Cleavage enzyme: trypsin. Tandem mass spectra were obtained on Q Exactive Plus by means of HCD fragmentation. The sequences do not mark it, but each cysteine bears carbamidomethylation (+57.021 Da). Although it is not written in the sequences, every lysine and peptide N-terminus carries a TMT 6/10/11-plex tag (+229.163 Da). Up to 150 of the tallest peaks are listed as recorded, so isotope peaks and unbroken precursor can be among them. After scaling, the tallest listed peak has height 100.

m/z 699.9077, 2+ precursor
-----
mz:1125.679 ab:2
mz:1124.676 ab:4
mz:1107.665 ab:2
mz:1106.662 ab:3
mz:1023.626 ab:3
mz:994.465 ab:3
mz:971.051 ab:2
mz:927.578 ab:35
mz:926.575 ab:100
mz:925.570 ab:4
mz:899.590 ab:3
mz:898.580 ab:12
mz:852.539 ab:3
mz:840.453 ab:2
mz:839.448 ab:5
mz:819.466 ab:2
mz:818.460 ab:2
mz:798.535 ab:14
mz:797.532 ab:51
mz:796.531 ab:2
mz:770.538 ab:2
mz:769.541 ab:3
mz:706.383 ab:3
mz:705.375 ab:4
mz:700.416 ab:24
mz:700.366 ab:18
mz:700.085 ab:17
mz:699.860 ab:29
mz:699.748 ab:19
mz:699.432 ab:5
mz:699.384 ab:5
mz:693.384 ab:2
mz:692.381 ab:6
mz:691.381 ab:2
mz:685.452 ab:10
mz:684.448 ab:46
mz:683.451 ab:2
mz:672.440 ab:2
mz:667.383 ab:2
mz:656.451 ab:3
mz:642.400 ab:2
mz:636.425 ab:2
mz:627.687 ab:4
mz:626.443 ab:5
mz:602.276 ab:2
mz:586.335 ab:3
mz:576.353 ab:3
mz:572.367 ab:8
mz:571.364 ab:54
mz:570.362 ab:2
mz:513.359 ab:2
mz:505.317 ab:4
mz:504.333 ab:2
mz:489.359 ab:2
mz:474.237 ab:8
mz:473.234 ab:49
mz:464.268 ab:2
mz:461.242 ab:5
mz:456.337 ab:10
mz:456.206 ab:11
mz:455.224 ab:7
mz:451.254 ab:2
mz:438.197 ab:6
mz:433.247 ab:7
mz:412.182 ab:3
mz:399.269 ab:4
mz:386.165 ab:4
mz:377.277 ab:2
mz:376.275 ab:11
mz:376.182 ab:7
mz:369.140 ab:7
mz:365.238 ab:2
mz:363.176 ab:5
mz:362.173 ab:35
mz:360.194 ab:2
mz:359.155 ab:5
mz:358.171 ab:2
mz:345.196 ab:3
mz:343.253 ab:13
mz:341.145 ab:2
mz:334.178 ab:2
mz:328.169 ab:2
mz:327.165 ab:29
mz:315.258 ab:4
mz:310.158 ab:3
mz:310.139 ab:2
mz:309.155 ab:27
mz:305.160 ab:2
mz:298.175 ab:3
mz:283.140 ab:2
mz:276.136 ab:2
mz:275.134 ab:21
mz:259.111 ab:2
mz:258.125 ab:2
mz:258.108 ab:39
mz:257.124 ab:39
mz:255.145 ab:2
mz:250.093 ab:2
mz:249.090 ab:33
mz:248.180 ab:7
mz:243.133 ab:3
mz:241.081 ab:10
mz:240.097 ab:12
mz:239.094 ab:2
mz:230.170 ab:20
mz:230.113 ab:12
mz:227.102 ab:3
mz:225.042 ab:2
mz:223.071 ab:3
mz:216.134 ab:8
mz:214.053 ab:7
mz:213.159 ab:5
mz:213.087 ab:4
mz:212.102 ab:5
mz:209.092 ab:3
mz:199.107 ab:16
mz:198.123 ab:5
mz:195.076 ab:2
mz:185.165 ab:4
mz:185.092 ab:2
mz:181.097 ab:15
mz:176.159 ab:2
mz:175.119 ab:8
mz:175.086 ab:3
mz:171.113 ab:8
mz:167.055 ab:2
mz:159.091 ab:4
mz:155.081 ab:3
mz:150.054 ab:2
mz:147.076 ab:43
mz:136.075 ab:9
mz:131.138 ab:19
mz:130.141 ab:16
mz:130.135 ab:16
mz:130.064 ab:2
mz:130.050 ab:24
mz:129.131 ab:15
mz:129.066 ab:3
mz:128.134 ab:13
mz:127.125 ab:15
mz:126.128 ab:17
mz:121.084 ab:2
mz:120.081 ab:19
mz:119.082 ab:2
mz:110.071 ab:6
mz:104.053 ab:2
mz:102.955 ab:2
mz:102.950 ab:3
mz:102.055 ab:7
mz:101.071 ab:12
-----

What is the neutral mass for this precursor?
The calculation (m/z − 1.00728) × 2 returns 1397.801 Da.

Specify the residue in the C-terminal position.
That is glutamine (Q).

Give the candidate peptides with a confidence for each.
LLDILEPTQQ
Match probability: 99%
Alternative assignments: none

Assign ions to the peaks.
imm. Q 101.071
imm. E 102.055
reporter ion 126.128
reporter ion 127.125
reporter ion 128.134
y1-H2O+ 129.066
reporter ion 129.131
reporter ion 130.135
reporter ion 130.141
reporter ion 131.138
y1+ 147.076
int PT-CO 171.113
int PT-H2O 181.097
int PT 199.107
int EP-H2O 209.092
int TQ-H2O 212.102
int EP 227.102
int TQ 230.113
cleaved tag 230.170
int LE 243.133
y2-H2O+ 257.124
y2-NH3+ 258.108
y2-H2O+ isotope 258.125
y2-NH3+ isotope 259.111
y2+ 275.134
y2+ isotope 276.136
int PTQ-H2O 309.155
int PTQ-H2O isotope 310.158
a1+ 315.258
int PTQ 327.165
int PTQ isotope 328.169
b1+ 343.253
y3-H2O+ 358.171
y3-NH3+ 359.155
y3+ 376.182
y4-H2O+ 455.224
y4-NH3+ 456.206
b2+ 456.337
y4+ 473.234
y4+ isotope 474.237
b3+ 571.364
b3+ isotope 572.367
y5+ 602.276
a4+ 656.451
b4+ 684.448
b4+ isotope 685.452
a5+ 769.541
a5+ isotope 770.538
b5+ 797.532
b5+ isotope 798.535
a6+ 898.580
a6+ isotope 899.590
b6+ 926.575
b6+ isotope 927.578
b7+ 1023.626
b8-H2O+ 1106.662
b8-H2O+ isotope 1107.665
b8+ 1124.676
b8+ isotope 1125.679

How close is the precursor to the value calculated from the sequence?
Theory gives m/z 699.9057; the error is then +2.8 ppm.